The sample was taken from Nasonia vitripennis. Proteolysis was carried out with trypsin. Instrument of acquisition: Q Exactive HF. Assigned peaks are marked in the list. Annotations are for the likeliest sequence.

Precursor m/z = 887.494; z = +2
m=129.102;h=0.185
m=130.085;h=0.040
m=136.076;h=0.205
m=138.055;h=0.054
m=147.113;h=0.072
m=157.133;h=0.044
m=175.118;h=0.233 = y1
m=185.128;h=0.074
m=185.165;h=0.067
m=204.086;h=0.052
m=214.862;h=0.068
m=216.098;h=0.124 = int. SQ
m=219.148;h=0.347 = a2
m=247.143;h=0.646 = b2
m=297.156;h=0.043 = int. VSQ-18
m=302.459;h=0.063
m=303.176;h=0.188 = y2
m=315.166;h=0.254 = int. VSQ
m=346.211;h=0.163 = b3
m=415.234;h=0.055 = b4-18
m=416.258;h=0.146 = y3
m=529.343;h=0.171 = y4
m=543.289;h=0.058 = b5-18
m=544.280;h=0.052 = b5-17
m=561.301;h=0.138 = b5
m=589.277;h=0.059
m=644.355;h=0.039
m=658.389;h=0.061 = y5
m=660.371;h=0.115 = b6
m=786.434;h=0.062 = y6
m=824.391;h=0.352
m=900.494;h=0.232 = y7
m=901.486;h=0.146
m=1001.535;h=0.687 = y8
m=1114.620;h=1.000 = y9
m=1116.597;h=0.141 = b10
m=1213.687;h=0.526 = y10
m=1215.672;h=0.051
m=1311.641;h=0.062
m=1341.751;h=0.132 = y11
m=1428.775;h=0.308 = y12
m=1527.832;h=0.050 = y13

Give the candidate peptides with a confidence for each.
VFVSQVITNQELIQR
Estimated confidence: firm, 99%